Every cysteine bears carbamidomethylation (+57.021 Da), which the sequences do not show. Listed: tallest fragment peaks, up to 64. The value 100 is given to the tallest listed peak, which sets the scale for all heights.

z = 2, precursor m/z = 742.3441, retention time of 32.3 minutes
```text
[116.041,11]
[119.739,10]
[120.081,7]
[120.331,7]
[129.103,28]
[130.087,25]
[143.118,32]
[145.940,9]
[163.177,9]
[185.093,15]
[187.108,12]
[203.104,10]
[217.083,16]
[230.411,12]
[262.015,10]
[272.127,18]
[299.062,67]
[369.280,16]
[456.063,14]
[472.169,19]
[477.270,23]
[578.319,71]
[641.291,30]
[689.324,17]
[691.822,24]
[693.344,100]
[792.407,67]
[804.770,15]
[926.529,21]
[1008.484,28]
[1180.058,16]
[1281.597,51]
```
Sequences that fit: {"TTSADTDVDTSKDK": 0.99}
PTMs: none
Elemental formula: C58H98N16O29
Monoisotopic mass: 1482.6686 Da
Mass error: +3.4 ppm
Explained intensity: 63%
Protein's organism: Homo sapiens
Identified fragments: y6+ (693.344), y5+ (578.319), y7+ (792.407), y12+ (1281.597), y12++ (641.291), y1-H2O+ (129.103), y9+ (1008.484), y1-NH3+ (130.087), y13++ (691.822), y4+ (477.270), b3-H2O+ (272.127), internal DT (217.083), b2-H2O+ (185.093), b2+ (203.104)

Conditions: The biological source of the sample is Homo sapiens. The data were collected using HCD fragmentation.